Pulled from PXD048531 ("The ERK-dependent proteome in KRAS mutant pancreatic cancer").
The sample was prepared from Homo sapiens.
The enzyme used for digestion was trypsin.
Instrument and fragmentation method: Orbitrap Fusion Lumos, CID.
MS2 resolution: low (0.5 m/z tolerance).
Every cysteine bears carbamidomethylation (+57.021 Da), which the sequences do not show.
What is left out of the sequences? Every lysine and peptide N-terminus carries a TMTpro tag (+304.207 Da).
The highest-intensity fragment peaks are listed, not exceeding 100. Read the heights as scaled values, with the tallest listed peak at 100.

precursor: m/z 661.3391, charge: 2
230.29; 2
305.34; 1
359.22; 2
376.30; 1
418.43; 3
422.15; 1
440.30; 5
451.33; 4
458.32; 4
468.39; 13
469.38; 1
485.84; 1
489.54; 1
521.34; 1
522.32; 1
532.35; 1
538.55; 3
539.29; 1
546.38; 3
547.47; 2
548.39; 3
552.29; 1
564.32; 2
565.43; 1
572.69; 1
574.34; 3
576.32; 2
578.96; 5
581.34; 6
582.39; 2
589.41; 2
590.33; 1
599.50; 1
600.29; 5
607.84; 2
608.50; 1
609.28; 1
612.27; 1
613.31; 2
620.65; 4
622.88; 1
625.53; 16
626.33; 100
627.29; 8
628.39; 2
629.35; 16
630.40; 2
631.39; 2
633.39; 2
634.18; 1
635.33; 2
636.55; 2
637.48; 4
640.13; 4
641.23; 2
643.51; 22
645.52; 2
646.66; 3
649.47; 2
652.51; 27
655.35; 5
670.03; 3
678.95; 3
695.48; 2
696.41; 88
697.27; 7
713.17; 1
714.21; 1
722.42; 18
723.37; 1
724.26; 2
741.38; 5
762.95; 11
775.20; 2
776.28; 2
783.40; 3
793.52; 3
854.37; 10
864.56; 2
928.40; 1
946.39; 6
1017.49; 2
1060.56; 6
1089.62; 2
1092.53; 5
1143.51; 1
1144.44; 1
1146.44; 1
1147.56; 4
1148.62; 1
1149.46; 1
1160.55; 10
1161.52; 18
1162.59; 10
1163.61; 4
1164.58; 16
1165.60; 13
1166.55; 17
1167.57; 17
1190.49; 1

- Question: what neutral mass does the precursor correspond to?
  From (m/z − 1.00728) × 2 we get 1320.664 Da.

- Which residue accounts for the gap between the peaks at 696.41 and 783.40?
  Measured gap 86.99 versus residue mass 87.03: a match to serine (S).

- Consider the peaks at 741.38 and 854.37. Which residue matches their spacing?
  Observed 112.99, residue mass 113.08, matched to leucine or isoleucine (L/I).

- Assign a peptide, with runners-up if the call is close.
  YIDSYNSR - 99%

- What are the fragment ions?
  626.33 = y5; 741.38 = y6; 854.37 = y7; 468.39 = b1; 581.34 = b2; 696.41 = b3; 783.40 = b4; 946.39 = b5; 1060.56 = b6; 1147.56 = b7; 564.32 = b2-NH3; 440.30 = a1; 652.51 = prec-H2O++; 469.38 = b1 M+1; 582.39 = b2 M+1; 627.29 = y5 M+1; 697.27 = b3 M+1; 1148.62 = b7 M+1

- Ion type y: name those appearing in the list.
  y5, y6 and y7.

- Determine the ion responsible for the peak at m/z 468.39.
  That peak, m/z 468.39, is b1: the first residue (Y), charge 1+.

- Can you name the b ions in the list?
  b1, b2, b3, b4, b5, b6 and b7.

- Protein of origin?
  NADH dehydrogenase [ubiquinone] 1 alpha subcomplex assembly factor 3 (NDUFAF3, Q9BU61), residues 59 to 66.